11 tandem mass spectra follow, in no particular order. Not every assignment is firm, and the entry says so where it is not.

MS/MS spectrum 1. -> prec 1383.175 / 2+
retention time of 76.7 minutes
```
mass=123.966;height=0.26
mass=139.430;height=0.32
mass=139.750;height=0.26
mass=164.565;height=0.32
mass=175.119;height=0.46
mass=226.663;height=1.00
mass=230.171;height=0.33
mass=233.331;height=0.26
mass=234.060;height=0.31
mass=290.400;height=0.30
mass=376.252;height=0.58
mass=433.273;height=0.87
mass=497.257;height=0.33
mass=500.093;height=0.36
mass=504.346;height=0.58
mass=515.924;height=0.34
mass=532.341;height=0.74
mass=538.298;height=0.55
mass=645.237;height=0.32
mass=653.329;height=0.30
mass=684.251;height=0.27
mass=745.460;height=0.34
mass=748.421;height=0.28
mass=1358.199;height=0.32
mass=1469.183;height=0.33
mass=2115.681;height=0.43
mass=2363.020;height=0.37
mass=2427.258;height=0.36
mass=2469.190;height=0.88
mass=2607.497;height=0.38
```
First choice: [TMTpro]-AGVPM[Oxidation]EVM[Oxidation]GLMLGEFVDDYTVR, 0.40; else [TMTpro]-AGVPM[Oxidation]EVMGLM[Oxidation]LGEFVDDYTVR, 0.35; else [TMTpro]-AGVPMEVM[Oxidation]GLM[Oxidation]LGEFVDDYTVR, 0.15
Taxon: Homo sapiens
Ions assigned (first sequence):
- y1, 175.119
- b1, 376.252
- b2, 433.273
- a3, 504.346
- b3, 532.341
- y4, 538.298
- y5, 653.329

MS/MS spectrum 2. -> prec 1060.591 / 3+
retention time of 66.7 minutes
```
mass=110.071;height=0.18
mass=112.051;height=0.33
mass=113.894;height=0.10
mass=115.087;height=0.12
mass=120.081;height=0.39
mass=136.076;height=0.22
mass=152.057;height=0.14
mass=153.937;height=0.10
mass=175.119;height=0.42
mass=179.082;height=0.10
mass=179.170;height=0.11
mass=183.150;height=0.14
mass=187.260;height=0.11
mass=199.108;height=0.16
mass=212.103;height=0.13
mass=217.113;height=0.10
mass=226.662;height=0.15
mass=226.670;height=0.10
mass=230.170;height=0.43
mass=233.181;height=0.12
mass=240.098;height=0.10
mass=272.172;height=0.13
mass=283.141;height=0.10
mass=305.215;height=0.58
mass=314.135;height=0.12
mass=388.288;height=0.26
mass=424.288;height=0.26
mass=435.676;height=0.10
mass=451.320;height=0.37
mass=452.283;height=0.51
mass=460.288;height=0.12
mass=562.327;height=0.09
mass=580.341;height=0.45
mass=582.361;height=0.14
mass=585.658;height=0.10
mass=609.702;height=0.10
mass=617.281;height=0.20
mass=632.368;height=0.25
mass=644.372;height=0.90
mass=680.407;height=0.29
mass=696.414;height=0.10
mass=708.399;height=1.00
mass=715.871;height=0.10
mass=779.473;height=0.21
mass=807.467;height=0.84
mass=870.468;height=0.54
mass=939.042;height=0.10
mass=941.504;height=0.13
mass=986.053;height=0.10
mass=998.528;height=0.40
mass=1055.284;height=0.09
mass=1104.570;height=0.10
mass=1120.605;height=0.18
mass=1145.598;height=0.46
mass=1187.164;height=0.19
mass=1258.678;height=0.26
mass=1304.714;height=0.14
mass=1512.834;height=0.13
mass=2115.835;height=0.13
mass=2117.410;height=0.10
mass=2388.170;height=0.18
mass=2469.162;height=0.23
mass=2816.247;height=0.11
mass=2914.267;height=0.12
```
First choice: [TMTpro]-FQQVPTDALANK[TMTpro]LFGAPEPSTIAR, 0.99
Formula: C132[13C]14H233N33[15N]4O41
Theoretical neutral mass: 3178.7636 Da
Taxon: Homo sapiens
Residues the ladder does not order: P5-D7, A8-L9, A10-K12, P17-E18, P19-S20, T21-A23
Ions assigned:
- imm F, 120.081
- y1, 175.119
- PT internal, 199.108
- whole tag, 305.215
- PTD internal, 314.135
- a1, 424.288
- b1, 452.283
- y4, 460.288
- b2-H2O, 562.327
- b2, 580.341
- y6, 644.372
- a3, 680.407
- b3, 708.399
- a4, 779.473
- b4, 807.467
- y8, 870.468
- y9, 941.504
- y10, 998.528
- b7, 1120.605
- y11, 1145.598
- y20++, 1187.164
- y12, 1258.678
- b9, 1304.714

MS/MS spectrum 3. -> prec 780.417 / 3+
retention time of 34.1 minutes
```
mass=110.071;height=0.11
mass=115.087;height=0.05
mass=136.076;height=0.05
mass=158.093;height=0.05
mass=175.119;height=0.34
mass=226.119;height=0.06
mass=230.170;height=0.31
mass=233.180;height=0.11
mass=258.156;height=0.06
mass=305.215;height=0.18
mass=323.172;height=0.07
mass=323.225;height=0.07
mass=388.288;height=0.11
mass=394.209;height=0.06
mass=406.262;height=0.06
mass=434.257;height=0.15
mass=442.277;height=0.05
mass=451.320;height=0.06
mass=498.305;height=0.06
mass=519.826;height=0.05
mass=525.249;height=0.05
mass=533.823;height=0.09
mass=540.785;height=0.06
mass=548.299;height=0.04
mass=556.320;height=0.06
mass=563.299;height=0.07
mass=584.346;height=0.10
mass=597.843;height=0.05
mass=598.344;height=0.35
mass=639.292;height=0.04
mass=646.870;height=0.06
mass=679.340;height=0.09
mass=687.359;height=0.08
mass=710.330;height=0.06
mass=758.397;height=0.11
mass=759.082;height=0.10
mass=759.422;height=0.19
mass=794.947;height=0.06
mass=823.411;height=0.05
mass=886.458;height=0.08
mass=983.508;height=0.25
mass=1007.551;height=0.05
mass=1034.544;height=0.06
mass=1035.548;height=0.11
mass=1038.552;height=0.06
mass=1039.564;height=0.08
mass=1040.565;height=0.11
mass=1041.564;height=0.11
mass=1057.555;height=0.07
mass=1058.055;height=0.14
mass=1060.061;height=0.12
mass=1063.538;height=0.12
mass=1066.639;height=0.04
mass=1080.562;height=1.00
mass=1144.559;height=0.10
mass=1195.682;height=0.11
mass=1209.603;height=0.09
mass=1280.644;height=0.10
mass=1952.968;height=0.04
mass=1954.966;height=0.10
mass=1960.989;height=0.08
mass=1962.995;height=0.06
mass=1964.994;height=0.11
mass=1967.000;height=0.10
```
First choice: [TMTpro]-EEK[TMTpro]AEPPQAM[Oxidation]NALMR, 0.70; else [TMTpro]-EEK[TMTpro]AEPPQAMNALM[Oxidation]R, 0.25
Taxon: Homo sapiens
Ions assigned (first sequence):
- y1-NH3, 158.093
- y1, 175.119
- whole tag, 305.215
- PPQ internal, 323.172
- PPQA internal, 394.209
- a1, 406.262
- b1, 434.257
- b3++, 498.305
- b4++, 533.823
- b2, 563.299
- b5++, 598.344
- b6++, 646.870
- y6-CH4SO, 687.359
- y7-CH4SO, 758.397
- precursor-CH4SO+++, 759.082
- b8++, 759.422
- b9++, 794.947
- y8-CH4SO, 886.458
- y9-CH4SO, 983.508
- b4, 1066.639
- y10-CH4SO, 1080.562
- y10, 1144.559
- b5, 1195.682
- y11-CH4SO, 1209.603
- y12-CH4SO, 1280.644

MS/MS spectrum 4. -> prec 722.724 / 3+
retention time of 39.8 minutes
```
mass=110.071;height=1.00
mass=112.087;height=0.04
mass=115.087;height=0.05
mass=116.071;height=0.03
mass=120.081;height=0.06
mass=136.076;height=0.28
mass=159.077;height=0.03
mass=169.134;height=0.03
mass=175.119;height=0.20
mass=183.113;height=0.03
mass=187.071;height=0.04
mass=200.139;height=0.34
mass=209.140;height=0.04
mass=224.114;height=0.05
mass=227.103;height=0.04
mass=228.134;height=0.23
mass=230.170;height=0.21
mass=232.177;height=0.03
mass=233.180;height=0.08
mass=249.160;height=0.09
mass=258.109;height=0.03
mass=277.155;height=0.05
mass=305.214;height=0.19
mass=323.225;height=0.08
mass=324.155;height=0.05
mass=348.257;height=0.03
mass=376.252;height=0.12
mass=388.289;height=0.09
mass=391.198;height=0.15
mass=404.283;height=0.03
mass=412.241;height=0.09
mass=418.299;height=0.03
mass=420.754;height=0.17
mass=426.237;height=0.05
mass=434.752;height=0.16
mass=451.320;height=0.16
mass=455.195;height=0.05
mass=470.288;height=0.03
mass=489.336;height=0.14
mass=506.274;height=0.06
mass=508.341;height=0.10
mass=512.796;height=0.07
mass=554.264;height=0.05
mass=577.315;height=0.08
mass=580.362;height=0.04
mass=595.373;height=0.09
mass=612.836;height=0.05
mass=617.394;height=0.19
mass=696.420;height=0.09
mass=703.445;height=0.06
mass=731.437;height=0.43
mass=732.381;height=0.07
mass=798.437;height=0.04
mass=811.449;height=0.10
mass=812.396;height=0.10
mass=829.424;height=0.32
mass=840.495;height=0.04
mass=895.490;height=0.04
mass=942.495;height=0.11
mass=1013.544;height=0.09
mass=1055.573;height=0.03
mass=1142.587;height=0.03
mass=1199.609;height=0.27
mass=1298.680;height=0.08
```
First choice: [TMTpro]-ALQNHVGEALPPEMVTR, 0.99
Formula: C88[13C]7H157N25[15N]2O28S
Theoretical neutral mass: 2165.1588 Da
Taxon: Homo sapiens
Residues the ladder does not order: P11-E13, M14-T16
Ions assigned:
- imm H, 110.071
- imm R-NH3, 112.087
- GE-CO internal, 159.077
- y1, 175.119
- GE internal, 187.071
- PE internal, 227.103
- GEA internal, 258.109
- whole tag, 305.214
- PPE internal, 324.155
- a1, 348.257
- b1, 376.252
- b5-NH3++, 426.237
- b5++, 434.752
- PPEM internal, 455.195
- b2, 489.336
- y4, 506.274
- b7++, 512.796
- PPEMV internal, 554.264
- b8++, 577.315
- b9++, 612.836
- b3, 617.394
- a4, 703.445
- b4, 731.437
- y7-NH3, 812.396
- y7, 829.424
- y9, 1013.544
- y10, 1142.587
- y11, 1199.609
- y12, 1298.680

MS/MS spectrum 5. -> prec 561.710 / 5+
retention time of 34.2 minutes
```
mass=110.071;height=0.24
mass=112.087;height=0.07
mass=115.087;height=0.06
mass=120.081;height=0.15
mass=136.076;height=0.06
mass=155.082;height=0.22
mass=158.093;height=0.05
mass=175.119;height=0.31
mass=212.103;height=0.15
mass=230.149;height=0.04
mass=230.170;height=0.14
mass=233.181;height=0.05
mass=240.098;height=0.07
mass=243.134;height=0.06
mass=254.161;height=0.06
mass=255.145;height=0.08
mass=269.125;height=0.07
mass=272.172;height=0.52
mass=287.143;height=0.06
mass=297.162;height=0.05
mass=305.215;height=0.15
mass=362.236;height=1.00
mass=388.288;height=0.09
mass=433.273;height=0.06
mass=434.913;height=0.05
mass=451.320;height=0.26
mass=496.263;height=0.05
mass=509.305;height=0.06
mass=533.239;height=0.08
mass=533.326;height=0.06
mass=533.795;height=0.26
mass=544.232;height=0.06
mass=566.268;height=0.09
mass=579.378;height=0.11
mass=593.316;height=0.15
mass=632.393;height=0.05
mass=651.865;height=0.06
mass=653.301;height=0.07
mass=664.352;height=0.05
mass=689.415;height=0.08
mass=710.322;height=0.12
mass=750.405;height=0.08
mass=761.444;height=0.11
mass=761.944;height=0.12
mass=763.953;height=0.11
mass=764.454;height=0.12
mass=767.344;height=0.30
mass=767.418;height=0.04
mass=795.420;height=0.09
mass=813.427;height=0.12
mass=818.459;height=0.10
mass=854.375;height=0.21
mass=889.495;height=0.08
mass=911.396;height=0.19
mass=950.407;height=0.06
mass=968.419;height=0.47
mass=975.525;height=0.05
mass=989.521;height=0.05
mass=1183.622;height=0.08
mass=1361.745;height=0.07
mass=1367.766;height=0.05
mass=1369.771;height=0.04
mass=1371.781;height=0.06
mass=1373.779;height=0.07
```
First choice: [TMTpro]-GPPPHELRGGPLPEPRPLMAEPR, 0.90
Formula: C119[13C]7H203N35[15N]2O33S
Theoretical neutral mass: 2803.5240 Da
Taxon: Homo sapiens
Residues the ladder does not order: P4-G10, P11-E14, P15-R16, P17-E21
Ions assigned:
- imm H, 110.071
- imm R-NH3, 112.087
- y1-NH3, 158.093
- y1, 175.119
- GGP internal, 212.103
- y2-H2O, 254.161
- y2-NH3, 255.145
- y2, 272.172
- whole tag, 305.215
- b1, 362.236
- b10+++, 434.913
- y9++, 533.795
- b10++, 651.865
- y20+++, 750.405
- y7-H2O, 795.420
- y7, 813.427

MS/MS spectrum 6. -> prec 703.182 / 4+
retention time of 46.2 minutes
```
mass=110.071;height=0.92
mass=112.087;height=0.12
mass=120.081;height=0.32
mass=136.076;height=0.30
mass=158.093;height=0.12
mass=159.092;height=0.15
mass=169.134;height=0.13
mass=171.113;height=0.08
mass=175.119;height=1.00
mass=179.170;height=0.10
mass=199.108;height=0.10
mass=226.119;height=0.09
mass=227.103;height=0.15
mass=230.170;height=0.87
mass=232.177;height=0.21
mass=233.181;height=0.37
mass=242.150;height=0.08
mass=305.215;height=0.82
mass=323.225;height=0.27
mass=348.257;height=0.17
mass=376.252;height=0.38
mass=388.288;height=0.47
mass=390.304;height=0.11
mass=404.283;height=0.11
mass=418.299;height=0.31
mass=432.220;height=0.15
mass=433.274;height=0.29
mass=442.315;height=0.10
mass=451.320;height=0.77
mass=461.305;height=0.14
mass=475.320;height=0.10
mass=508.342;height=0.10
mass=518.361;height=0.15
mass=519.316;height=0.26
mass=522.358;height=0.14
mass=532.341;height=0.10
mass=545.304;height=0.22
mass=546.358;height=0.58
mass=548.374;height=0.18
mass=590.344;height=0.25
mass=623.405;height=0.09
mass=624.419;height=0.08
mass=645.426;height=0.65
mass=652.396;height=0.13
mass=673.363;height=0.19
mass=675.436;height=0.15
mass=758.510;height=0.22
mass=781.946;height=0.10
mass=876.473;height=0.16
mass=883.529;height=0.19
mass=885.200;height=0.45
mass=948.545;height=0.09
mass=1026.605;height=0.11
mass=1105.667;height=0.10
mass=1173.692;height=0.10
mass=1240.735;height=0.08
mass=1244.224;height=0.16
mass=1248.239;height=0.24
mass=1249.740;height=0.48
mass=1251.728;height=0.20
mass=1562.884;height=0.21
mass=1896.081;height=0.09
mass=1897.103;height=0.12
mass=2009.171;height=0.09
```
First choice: [TMTpro]-AGLVIGK[TMTpro]GGETIK[TMTpro]QLQER, 0.99
Formula: C106[13C]21H220N28[15N]6O35
Theoretical neutral mass: 2808.7007 Da
Residues the ladder does not order: G6-K7, G8-I12, Q16-E17
Ions assigned:
- imm R-NH3, 112.087
- y1-NH3, 158.093
- y1, 175.119
- whole tag, 305.215
- a1, 348.257
- b1, 376.252
- y3, 432.220
- b2, 433.274
- a3, 518.361
- y4, 545.304
- b3, 546.358
- b7++, 624.419
- b4, 645.426
- y5, 673.363
- b5, 758.510
- y11++, 781.946
- y13++, 1026.605
- y6, 1105.667
- y11, 1562.884

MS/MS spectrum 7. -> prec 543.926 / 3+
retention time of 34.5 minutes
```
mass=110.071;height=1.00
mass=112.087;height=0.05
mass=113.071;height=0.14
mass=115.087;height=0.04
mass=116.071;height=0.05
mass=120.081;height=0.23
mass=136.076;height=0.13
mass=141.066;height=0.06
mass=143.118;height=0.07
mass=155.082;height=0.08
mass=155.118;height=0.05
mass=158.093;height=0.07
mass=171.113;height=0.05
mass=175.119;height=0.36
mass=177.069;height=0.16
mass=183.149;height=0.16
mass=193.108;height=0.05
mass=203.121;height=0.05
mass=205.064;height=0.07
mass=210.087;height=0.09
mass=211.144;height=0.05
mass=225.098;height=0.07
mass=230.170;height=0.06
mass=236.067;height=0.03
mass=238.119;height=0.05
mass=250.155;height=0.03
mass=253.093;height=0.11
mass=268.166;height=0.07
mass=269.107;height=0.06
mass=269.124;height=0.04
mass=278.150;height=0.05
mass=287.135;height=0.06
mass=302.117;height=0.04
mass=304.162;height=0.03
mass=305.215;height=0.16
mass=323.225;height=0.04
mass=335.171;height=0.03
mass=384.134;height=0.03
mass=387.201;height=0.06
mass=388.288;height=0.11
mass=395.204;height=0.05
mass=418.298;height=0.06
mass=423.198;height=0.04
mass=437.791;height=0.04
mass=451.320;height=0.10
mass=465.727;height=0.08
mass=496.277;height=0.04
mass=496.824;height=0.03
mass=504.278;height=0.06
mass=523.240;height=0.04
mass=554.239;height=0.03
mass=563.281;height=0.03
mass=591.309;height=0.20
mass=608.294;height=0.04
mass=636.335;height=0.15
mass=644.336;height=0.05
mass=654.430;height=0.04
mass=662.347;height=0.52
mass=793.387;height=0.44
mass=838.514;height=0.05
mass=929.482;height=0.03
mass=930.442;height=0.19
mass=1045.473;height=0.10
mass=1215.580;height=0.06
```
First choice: [Acetyl]-M[Oxidation]FLHLDSHSSLER, 0.90
Formula: C70H108N20O23S
Theoretical neutral mass: 1628.7617 Da
Taxon: Homo sapiens
Residues the ladder does not order: M1-H8, S10-L11
Ions assigned:
- imm H, 110.071
- imm R-NH3, 112.087
- imm F, 120.081
- y1-NH3, 158.093
- y1, 175.119
- y2-NH3, 287.135
- y2, 304.162
- y4, 504.278
- y5, 591.309

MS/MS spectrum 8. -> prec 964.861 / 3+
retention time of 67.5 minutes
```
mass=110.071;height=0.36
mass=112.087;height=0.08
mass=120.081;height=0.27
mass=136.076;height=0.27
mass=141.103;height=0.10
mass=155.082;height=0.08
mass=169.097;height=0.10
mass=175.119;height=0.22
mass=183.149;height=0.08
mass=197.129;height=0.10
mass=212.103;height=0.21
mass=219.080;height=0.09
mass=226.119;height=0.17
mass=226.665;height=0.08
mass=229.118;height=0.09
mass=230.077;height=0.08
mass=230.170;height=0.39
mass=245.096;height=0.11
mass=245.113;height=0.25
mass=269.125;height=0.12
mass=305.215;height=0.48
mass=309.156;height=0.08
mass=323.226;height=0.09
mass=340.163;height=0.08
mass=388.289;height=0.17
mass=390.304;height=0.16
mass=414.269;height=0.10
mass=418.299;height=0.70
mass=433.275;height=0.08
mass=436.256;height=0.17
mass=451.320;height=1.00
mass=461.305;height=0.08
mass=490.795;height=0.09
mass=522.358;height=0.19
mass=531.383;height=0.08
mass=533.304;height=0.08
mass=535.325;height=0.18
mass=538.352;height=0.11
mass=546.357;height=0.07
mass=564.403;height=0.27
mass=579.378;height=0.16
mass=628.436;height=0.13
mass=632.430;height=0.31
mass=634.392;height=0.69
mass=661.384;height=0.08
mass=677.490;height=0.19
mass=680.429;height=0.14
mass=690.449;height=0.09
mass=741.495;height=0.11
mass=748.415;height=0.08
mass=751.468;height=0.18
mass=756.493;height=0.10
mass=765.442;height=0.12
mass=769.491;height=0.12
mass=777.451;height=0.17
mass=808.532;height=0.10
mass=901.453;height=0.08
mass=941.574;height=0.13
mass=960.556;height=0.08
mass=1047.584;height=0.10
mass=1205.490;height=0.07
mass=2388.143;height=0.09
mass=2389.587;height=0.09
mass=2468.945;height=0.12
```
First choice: [TMTpro]-LPLQANVYPMTTM[Oxidation]AYIQDAK[TMTpro], 0.50; else [TMTpro]-LPLQANVYPM[Oxidation]TTMAYIQDAK[TMTpro], 0.35
Taxon: Homo sapiens
Ions assigned (first sequence):
- imm Y, 136.076
- whole tag, 305.215
- a1, 390.304
- b1, 418.299
- y1, 451.320
- y2, 522.358
- b3, 628.436
- y4-NH3, 748.415
- b4, 756.493
- y4, 765.442
- b6, 941.574
Apparently also in the isolation window: [TMTpro]-IITHPNFNGNTLDNDIMLIK[TMTpro] (3+, m/z 964.54): b2 531.383, y2 564.403, b3 632.430, y3 677.490, b4 769.491, y4 808.532

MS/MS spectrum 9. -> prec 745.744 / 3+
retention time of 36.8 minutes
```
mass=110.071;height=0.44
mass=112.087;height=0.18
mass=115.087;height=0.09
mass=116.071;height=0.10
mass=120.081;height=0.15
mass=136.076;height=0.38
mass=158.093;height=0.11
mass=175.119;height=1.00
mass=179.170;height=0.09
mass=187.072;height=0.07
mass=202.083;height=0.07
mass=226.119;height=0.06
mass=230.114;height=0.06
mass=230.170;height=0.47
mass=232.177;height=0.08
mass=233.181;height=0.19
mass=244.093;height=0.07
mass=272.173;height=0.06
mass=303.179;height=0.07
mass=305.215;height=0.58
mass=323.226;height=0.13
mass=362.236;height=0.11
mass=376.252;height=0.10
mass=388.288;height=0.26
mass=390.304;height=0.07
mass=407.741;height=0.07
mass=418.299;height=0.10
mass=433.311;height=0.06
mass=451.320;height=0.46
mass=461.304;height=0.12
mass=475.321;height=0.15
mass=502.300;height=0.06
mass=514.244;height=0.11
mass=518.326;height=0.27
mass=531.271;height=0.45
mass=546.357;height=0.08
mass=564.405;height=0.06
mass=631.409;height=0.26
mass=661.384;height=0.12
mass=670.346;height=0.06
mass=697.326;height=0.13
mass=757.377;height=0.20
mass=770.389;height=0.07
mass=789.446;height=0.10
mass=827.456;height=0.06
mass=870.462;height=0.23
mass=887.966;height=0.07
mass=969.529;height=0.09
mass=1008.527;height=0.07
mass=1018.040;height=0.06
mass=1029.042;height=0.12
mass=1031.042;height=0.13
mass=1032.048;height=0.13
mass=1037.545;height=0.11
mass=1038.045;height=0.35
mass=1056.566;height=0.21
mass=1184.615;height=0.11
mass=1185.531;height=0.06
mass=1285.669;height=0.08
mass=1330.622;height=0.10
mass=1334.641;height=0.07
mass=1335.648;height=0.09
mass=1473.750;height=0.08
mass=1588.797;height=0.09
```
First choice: [TMTpro]-GVGLNSTTQSVLSRPMQR, 0.90
Formula: C87[13C]7H164N28[15N]2O30S
Theoretical neutral mass: 2234.2126 Da
Taxon: Homo sapiens
Residues the ladder does not order: N5-R14, P15-M16
Ions assigned:
- imm R-NH3, 112.087
- y1-NH3, 158.093
- y1, 175.119
- y2, 303.179
- whole tag, 305.215
- b1, 362.236
- a2, 433.311
- b2, 461.304
- y4-NH3, 514.244
- b3, 518.326
- y4, 531.271
- b4, 631.409
- y5-NH3, 670.346
- y6-NH3, 757.377
- y7-NH3, 870.462
- y16++, 887.966
- y8-NH3, 969.529
- y9-NH3, 1056.566
- y10-NH3, 1184.615
- y11-NH3, 1285.669
- y13-NH3, 1473.750

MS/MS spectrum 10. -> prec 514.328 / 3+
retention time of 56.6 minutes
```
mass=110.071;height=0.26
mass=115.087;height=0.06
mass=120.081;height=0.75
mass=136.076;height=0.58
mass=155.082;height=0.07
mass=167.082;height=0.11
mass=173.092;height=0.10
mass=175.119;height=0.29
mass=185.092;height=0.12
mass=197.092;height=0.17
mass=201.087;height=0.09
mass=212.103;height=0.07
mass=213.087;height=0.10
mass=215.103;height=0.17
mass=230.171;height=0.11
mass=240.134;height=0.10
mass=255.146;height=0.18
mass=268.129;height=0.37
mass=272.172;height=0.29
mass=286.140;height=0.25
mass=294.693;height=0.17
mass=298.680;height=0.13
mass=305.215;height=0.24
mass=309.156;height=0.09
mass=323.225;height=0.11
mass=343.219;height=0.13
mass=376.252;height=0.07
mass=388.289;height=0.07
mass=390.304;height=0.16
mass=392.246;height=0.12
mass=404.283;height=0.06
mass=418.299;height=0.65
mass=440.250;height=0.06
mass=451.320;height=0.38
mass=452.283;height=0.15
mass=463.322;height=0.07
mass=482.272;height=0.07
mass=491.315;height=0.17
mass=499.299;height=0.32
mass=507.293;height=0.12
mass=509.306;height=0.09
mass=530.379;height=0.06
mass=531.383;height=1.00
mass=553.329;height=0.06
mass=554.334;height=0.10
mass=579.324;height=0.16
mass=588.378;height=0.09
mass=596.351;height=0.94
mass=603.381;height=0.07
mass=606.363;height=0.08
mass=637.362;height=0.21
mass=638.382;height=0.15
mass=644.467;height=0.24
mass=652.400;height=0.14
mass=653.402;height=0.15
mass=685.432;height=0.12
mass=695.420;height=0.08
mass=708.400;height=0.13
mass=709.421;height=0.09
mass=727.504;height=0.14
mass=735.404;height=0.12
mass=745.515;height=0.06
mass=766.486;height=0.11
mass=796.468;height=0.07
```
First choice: [TMTpro]-ILITTVPPNLR, 0.99
Formula: C65[13C]7H126N16[15N]2O18
Theoretical neutral mass: 1539.9673 Da
Taxon: Homo sapiens
Residues the ladder does not order: P8-L10
Ions assigned:
- y1, 175.119
- y5++, 298.680
- whole tag, 305.215
- PPN internal, 309.156
- a1, 390.304
- b1, 418.299
- y4-NH3, 482.272
- y4, 499.299
- b2, 531.383
- y5-NH3, 579.324
- y5, 596.351
- b3, 644.467
- y6, 695.420
- b4-H2O, 727.504
- b4, 745.515
- y7, 796.468

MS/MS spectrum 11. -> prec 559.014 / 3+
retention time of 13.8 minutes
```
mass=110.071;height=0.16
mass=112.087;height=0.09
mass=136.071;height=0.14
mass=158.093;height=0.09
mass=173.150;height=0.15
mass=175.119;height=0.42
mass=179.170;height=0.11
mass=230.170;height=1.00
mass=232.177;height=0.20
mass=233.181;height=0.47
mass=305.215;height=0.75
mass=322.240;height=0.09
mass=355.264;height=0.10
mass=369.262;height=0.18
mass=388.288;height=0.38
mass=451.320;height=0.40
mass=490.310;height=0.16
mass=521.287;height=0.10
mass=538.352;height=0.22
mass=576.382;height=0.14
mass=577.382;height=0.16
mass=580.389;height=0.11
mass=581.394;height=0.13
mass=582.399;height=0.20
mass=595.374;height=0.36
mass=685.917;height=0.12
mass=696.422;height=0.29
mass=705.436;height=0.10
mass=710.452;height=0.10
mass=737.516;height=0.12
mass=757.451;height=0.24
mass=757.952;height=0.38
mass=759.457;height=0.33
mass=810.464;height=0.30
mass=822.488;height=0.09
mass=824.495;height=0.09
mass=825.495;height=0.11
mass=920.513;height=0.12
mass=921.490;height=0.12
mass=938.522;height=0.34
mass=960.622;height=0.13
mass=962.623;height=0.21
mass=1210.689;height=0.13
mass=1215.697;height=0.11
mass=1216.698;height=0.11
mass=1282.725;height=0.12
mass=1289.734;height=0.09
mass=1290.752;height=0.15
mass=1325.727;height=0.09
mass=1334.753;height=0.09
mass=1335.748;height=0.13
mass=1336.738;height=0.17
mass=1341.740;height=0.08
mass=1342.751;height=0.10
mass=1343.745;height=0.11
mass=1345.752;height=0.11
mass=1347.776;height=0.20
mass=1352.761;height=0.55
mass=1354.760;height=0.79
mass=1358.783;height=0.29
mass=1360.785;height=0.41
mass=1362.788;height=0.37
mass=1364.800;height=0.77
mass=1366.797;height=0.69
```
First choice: [TMTpro]-K[TMTpro]QNTGSK[TMTpro], 0.99
Formula: C54[13C]21H130N14[15N]6O21
Theoretical neutral mass: 1674.0246 Da
Taxon: Homo sapiens
Residues the ladder does not order: none
Ions assigned:
- whole tag, 305.215
- b1++, 369.262
- y1, 451.320
- b3++, 490.310
- y2, 538.352
- y3, 595.374
- y4, 696.422
- b1, 737.516
- y5, 810.464
- y6-H2O, 920.513
- y6-NH3, 921.490
- y6, 938.522

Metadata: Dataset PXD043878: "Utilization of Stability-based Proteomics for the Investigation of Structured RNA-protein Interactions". Species sampled: Homo sapiens. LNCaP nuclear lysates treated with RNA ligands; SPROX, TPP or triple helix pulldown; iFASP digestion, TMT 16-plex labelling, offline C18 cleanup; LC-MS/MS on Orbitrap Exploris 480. The sample: strain: LNCaP; material: nuclear lysate. Proteins were cut into peptides with trypsin. How were the spectra acquired? On Orbitrap Exploris 480, using HCD.